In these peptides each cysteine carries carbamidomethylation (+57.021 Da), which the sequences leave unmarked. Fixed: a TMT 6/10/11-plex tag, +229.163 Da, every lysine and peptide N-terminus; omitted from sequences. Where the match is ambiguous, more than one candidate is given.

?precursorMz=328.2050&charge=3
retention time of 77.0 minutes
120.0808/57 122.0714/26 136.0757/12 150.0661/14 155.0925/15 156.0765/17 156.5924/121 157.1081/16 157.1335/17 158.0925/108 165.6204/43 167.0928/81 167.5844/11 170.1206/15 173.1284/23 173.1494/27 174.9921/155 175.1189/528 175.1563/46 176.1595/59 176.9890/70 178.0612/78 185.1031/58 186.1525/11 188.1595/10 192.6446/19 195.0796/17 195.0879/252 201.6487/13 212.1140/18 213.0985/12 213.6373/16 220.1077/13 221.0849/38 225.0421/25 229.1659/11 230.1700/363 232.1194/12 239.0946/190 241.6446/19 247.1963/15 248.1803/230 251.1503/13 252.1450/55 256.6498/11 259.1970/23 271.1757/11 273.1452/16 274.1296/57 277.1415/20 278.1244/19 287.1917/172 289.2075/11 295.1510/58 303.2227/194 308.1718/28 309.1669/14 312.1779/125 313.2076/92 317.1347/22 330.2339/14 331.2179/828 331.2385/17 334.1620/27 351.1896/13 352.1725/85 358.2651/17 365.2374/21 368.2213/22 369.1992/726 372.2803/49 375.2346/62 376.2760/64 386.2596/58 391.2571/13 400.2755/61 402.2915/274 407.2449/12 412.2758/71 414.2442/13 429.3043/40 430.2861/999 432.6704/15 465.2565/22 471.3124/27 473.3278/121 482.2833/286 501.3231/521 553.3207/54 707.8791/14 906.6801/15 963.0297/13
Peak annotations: b_2 = 430.29, b_1 = 331.22, y_3 = 369.20, y_1 = 175.12, b_3 = 501.32, intact tag = 230.17, y_4 = 482.28, a_2 = 402.29, int GH = 195.09, a_1 = 303.22, y_2 = 312.18, y_2(2+) = 156.59, a_3 = 473.33, y_1-17 = 158.09, y_3-17 = 352.17, int GH-28 = 167.09, b_2-18 = 412.28, y_3(2+) = 185.10, y_2-17 = 295.15, y_5 = 553.32, int LGH = 308.17, y_4-17 = 465.26, y_4(2+) = 241.64, y_1-18 = 157.11, y_3-18 = 351.19
Candidates:
  TVALGHR (firm, 99%)
Modified residues: only the fixed ones; Matched intensity: 71%; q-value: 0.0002; From protein: 26S proteasome non-ATPase regulatory subunit 6 (PSMD6, Q15008); Protein's organism: Homo sapiens; Measured neutral mass: 981.593 Da

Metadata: Sample species: Homo sapiens. Recorded for this sample: material: lung tissue; clinical group: never-smoker lung adenocarcinoma without EGFR or ALK alteration; extract: tryptic peptides, high-pH reversed-phase fraction, global proteome; fraction: 1. Enzymatic digestion was performed using trypsin. Fragmentation: HCD; instrument: Q Exactive.